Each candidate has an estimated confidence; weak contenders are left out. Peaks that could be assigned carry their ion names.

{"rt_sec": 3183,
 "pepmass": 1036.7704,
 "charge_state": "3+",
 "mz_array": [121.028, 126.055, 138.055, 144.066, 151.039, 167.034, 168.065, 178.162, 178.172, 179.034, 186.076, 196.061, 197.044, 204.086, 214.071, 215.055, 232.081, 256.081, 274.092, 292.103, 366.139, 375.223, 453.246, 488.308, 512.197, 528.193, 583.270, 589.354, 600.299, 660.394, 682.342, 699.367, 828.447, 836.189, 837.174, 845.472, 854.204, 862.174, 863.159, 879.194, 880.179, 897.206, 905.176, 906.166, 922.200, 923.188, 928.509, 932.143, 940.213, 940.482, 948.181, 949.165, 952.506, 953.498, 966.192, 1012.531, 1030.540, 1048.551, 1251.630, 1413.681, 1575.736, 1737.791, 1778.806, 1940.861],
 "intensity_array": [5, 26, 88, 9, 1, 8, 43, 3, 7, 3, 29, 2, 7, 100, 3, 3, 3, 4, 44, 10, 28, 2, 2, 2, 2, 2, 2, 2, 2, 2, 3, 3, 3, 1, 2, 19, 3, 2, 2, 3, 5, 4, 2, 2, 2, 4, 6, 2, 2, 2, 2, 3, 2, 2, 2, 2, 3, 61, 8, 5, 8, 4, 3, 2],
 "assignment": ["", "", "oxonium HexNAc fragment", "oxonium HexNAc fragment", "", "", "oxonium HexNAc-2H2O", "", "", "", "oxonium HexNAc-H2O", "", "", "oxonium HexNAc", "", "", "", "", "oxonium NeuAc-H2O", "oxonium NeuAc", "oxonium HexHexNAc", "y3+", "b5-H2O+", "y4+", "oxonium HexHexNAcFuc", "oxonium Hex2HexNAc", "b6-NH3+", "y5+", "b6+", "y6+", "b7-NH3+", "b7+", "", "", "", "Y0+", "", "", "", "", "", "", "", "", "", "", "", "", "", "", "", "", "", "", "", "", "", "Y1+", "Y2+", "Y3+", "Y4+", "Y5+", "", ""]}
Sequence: AN(+2262.81)ATIEVK
Estimated probability: 90%
Modifications: an N-glycan of composition HexNAc5Hex5Fuc1NeuAc1 on N2
Chemical formula: C123H206N16O75
Share of listed intensity explained: 77%
Measured neutral mass: 3107.289 Da
Order not shown by the fragments: A1-N2

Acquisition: Experimental condition: organism: Mus musculus; material: brain; treatment: untreated; extract: C18 desalting, MAX then HILIC glycopeptide enrichment. The protease here was trypsin. The peptide ions were fragmented by HCD; the mass spectrometer was Orbitrap Fusion Lumos.